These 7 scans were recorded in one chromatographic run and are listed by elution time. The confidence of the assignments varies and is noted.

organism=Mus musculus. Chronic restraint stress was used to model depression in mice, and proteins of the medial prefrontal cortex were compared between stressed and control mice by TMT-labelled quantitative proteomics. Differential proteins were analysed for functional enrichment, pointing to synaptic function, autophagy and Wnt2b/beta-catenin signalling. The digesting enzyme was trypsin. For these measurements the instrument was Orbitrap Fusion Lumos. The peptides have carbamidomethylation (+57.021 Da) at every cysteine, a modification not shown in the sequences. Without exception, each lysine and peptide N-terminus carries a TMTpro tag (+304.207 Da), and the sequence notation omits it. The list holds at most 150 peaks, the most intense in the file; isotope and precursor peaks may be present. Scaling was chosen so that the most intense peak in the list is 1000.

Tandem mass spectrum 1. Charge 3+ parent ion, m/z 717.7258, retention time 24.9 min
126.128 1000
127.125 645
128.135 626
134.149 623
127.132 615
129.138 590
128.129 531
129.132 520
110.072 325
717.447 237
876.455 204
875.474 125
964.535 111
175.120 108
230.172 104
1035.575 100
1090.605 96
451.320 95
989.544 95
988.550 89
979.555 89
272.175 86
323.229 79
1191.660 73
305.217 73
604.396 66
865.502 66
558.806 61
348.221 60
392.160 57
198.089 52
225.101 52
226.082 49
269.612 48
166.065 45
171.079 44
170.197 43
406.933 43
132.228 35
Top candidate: SVISSADAHGGPTESK
Assignment confidence: probable, 90%
Interpreted peaks: imm(H) 110.072; tag reporter 126.128; tag reporter 127.125; tag reporter 127.132; tag reporter 128.129; tag reporter 128.135; tag reporter 129.132; tag reporter 129.138; tag reporter 134.149; cleaved tag 305.217; y1 451.320; y8^2+ 558.806; b3 604.396; y5 865.502; b7 964.535; y7 979.555; b8 1035.575

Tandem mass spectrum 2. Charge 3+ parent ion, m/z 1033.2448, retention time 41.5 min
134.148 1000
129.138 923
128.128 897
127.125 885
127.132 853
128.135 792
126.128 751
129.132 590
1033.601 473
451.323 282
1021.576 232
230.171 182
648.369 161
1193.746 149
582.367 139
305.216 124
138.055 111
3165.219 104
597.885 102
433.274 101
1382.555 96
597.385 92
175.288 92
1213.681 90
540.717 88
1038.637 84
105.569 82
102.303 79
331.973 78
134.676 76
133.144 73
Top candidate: QQSIKPGPELGGEFPVQDMK
Assignment confidence: probable, 90%
Interpreted peaks: tag reporter 126.128; tag reporter 127.125; tag reporter 127.132; tag reporter 128.128; tag reporter 128.135; tag reporter 129.132; tag reporter 129.138; tag reporter 133.144; tag reporter 134.148; cleaved tag 305.216; b1 433.274; y1 451.323; y2 582.367; b5^2+ 597.385; b5^2+ isotope 597.885; b3 648.369; y6 1021.576; b5 1193.746

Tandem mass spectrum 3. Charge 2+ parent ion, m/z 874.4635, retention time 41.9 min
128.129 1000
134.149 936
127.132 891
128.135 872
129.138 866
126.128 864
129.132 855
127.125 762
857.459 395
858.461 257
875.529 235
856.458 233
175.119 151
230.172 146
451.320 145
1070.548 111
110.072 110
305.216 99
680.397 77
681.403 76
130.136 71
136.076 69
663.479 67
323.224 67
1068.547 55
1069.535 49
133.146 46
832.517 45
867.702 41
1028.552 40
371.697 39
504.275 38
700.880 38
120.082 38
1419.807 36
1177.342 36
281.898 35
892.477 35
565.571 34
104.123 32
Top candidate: FLDPDPAPSTLDR
Assignment confidence: probable, 90%
Interpreted peaks: imm(F) 120.082; tag reporter 126.128; tag reporter 127.125; tag reporter 127.132; tag reporter 128.129; tag reporter 128.135; tag reporter 129.132; tag reporter 129.138; tag reporter 130.136; tag reporter 133.146; tag reporter 134.149; y1 175.119; cleaved tag 305.216; y7-17^2+ 371.697; y4 504.275; b3 680.397; y8 856.458; b5 892.477; y10 1068.547

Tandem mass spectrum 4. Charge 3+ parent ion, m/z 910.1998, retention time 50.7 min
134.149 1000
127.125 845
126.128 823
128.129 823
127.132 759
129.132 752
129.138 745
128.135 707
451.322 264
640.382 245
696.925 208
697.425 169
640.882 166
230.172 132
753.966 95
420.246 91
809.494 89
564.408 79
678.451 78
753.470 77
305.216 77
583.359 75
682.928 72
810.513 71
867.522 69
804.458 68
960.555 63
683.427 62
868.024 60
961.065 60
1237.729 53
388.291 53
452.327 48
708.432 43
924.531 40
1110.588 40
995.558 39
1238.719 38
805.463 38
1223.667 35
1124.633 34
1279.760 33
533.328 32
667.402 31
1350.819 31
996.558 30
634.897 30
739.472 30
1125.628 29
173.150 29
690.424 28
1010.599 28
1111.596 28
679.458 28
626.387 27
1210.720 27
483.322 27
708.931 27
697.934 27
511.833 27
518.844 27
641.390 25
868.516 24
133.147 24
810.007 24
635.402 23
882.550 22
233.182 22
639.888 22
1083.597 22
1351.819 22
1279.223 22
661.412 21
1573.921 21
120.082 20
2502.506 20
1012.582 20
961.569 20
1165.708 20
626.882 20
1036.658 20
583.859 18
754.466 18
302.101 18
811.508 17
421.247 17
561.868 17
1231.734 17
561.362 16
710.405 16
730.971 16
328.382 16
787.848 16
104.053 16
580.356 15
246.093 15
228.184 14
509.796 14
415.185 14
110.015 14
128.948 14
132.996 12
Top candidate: DLKAENLLLDADMNIK
Assignment confidence: secure, 99%
Interpreted peaks: imm(M) 104.053; tag reporter 126.128; tag reporter 127.125; tag reporter 127.132; tag reporter 128.129; tag reporter 128.135; tag reporter 129.132; tag reporter 129.138; tag reporter 133.147; tag reporter 134.149; internal MN 246.093; internal DAD 302.101; cleaved tag 305.216; internal LDAD 415.185; b1 420.246; b1 isotope 421.247; y1 451.322; y1 isotope 452.327; b3^2+ 483.322; b4^2+ 518.844; b2 533.328; y2 564.408; b5^2+ 583.359; b5^2+ isotope 583.859; b6^2+ 640.382; b6^2+ isotope 640.882; y3 678.451; y3 isotope 679.458; b7^2+ 696.925; b7^2+ isotope 697.425; b8^2+ 753.470; b8^2+ isotope 753.966; b8^2+ 2nd isotope 754.466; y4 809.494; b9^2+ 810.007; b10^2+ 867.522; b10^2+ isotope 868.024; y5 924.531; b12^2+ 960.555; b12^2+ isotope 961.065; b12^2+ 2nd isotope 961.569; y6 995.558; y6 isotope 996.558; b4 1036.658; y7 1110.588; y7 isotope 1111.596; b5 1165.708; y8 1223.667; b6 1279.760

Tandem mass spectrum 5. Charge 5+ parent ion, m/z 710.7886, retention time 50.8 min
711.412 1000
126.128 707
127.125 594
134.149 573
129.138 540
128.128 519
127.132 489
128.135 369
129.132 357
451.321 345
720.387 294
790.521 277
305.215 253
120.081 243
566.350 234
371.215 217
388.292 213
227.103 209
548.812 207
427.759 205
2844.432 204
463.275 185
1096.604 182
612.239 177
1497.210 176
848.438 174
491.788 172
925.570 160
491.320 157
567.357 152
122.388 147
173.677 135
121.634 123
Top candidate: SVNDQPSGNLPFLKPDDIQYFDK
Assignment confidence: uncertain, 60%
Alternative assignments: another sequence or form [uncertain, 40%]
Interpreted peaks: imm(F) 120.081; tag reporter 126.128; tag reporter 127.125; tag reporter 127.132; tag reporter 128.128; tag reporter 128.135; tag reporter 129.132; tag reporter 129.138; tag reporter 134.149; cleaved tag 305.215; y1 451.321; b2 491.320; y2 566.350; y2 isotope 567.357; b4 720.387; internal PFLK 790.521

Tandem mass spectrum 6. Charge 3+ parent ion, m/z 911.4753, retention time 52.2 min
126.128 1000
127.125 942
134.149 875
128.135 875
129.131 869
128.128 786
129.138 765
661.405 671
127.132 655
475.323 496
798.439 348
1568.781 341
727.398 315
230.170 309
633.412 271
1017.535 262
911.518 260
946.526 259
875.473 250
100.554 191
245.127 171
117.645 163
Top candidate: GLWPFASTPGGGGPEAAGSEQSLVR
Assignment confidence: uncertain, 60%
Alternative assignments: another sequence or form [uncertain, 40%]
Interpreted peaks: tag reporter 126.128; tag reporter 127.125; tag reporter 127.132; tag reporter 128.128; tag reporter 128.135; tag reporter 129.131; tag reporter 129.138; tag reporter 134.149; b2 475.323; a3 633.412; b3 661.405; y8 875.473; y10 1017.535; y17 1568.781

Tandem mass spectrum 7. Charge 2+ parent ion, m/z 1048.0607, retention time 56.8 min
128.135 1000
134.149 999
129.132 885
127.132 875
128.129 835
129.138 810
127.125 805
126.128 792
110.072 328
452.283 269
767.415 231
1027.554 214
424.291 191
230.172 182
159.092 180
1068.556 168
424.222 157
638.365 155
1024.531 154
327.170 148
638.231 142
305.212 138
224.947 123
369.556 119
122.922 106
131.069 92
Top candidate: FWEEATPIWITNQR
Assignment confidence: probable, 90%
Interpreted peaks: tag reporter 126.128; tag reporter 127.125; tag reporter 127.132; tag reporter 128.129; tag reporter 128.135; tag reporter 129.132; tag reporter 129.138; tag reporter 134.149; imm(W) 159.092; cleaved tag 305.212; a1 424.291; b1 452.283; b2 638.365; b3 767.415; y8 1027.554